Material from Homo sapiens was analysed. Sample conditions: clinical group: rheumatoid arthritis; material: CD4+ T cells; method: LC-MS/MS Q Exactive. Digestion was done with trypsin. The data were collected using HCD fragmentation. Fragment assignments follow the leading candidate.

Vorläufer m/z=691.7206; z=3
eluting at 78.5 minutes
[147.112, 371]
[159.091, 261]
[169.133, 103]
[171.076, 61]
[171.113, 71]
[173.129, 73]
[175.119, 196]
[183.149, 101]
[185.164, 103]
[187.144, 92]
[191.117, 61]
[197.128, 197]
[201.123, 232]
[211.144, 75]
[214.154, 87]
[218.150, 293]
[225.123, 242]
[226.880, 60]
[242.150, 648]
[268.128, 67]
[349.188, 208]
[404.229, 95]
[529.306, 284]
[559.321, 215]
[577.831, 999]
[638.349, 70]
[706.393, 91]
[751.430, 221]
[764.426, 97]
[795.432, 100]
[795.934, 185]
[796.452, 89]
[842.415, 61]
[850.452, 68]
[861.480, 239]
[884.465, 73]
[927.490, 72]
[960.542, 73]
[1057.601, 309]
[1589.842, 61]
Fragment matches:
147.112	y1 +K
218.150	y2 +A
349.188	y3 +M
559.321	y5 +PI
706.393	y6 +F
1589.842	y14
795.432	y14++
242.150	b2 +IQ
201.123	y2-NH3
850.452	y15-H2O++
225.123	b2-NH3
214.154	a2
795.934	y14++ iso1
Candidate sequences:
1) IQLQPTSIEKEVFPIMAK via the M+1 peak [90%]
Mods: none
Explained intensity: 40%
Organism: Homo sapiens
Neutral mass: 2072.140 Da (M+1 peak)
Order taken from the database: I1-Q2, L3-Q4, P5-V12, P14-I15